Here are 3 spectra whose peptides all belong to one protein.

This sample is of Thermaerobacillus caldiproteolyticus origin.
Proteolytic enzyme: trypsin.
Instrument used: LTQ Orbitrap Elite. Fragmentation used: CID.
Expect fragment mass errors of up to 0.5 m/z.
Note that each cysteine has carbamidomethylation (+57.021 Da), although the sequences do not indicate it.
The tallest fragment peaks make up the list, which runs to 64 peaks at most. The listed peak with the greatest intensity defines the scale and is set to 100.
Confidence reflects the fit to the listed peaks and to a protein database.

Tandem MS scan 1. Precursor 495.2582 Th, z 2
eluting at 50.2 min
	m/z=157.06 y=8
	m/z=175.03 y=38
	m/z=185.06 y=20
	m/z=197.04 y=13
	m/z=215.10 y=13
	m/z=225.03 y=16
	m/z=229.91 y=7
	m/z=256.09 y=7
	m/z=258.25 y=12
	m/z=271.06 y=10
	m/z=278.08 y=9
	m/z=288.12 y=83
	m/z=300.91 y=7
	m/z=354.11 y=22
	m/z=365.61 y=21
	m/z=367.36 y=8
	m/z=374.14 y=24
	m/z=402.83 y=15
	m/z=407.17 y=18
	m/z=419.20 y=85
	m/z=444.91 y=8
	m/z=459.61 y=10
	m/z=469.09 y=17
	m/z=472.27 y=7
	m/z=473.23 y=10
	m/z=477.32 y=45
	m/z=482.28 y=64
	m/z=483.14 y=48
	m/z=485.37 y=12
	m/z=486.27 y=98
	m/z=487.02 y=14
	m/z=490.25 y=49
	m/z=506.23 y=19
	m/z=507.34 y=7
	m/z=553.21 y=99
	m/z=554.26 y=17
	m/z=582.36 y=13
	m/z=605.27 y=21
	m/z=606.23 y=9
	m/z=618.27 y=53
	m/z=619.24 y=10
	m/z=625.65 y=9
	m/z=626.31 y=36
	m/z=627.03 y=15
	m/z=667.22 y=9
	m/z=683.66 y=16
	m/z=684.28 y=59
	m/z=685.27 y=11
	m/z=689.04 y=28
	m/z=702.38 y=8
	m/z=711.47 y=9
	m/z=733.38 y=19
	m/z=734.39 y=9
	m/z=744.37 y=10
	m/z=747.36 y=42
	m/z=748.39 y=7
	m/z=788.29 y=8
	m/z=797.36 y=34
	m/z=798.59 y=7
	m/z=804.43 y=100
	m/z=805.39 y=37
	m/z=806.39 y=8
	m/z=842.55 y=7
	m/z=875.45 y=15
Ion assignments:
y1	175.03
y2	288.12
y3	419.20
y4	490.25
y5	618.27
y6	747.36
y6²⁺	374.14
b6	702.38
y1-H2O	157.06
y4-NH3	473.23
y7-H2O	842.55
b2-H2O	225.03
b3-H2O	354.11
b5-H2O	553.21
b6-H2O	684.28
b7-H2O	797.36
a2	215.10
precursor-H2O²⁺	486.27
b5-H2O+i	554.26
y5+i	619.24
y6+i	748.39
Best candidate: EIEQAMLR (confidence 0.99)

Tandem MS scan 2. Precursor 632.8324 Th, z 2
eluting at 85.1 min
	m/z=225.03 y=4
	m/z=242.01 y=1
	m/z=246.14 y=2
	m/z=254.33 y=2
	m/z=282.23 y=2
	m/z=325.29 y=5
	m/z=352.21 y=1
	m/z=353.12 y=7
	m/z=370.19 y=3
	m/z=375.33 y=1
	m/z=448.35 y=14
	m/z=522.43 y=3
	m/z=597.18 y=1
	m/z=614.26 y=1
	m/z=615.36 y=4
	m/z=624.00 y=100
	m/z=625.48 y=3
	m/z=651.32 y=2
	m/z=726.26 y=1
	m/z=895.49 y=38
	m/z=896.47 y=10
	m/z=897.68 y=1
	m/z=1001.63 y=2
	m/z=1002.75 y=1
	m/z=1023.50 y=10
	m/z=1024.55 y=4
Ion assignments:
y2	246.14
y4	522.43
y5	651.32
y7	895.49
y7²⁺	448.35
y9	1023.50
b4	370.19
b6	614.26
b2-NH3	225.03
b3-NH3	282.23
b4-H2O	352.21
b4-NH3	353.12
precursor-H2O²⁺	624.00
y7+i	896.47
y9+i	1024.55
Best candidate: QLGAPFEFEVK (confidence 0.99)

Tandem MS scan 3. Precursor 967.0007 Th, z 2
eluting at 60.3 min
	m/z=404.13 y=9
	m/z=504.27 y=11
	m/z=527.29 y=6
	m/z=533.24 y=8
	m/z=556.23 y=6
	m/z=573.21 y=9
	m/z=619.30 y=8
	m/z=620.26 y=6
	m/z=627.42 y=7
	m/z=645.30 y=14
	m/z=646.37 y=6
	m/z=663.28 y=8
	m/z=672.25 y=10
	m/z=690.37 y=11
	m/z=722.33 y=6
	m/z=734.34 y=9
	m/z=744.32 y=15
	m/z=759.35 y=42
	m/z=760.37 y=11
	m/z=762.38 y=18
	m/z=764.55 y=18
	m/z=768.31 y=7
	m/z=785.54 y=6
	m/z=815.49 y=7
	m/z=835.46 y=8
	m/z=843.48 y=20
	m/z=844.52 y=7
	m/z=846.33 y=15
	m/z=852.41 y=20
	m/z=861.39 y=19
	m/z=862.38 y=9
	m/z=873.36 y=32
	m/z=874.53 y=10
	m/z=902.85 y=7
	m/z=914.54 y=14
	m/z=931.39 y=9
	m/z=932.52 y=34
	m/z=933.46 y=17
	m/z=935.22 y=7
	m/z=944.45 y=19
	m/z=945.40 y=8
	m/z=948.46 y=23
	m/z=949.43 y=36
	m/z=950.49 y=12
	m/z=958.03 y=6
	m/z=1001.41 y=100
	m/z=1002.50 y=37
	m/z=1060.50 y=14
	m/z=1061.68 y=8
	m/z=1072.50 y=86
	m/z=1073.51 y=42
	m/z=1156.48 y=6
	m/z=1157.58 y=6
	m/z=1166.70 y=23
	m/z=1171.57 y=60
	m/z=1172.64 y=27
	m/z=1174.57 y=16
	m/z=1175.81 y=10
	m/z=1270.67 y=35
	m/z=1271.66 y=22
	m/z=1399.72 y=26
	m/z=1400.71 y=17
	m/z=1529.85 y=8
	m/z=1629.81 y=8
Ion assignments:
y4	404.13
y5	533.24
y7	759.35
y8	873.36
y9	944.45
y10	1001.41
y11	1072.50
y12	1171.57
y13	1270.67
y14	1399.72
y15²⁺	764.55
b5	663.28
b6	762.38
b7	861.39
b8	932.52
b10	1060.50
b11	1174.57
b12	1271.66
b13	1400.71
b14	1529.85
b6-H2O	744.32
b7-H2O	843.48
b8-H2O	914.54
b11-H2O	1156.48
b11-NH3	1157.58
a6	734.34
b5-H2O or y6-NH3	645.30
precursor-H2O²⁺	958.03
y7+i	760.37
b7+i	862.38
y8+i	874.53
b8+i	933.46
y9+i	945.40
y10+i	1002.50
b10+i	1061.68
y11+i	1073.51
y12+i	1172.64
Best candidate: ELYKEVVAGANPEEVGTK (confidence 0.99)

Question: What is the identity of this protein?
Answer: Porphobilinogen deaminase (hemC, A0A7W0BZ25).

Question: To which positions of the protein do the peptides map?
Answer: QLGAPFEFEVK (27-37), EIEQAMLR (63-70), ELYKEVVAGANPEEVGTK (270-287).

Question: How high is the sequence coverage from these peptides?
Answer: 37 of 311 residues, which is 12%.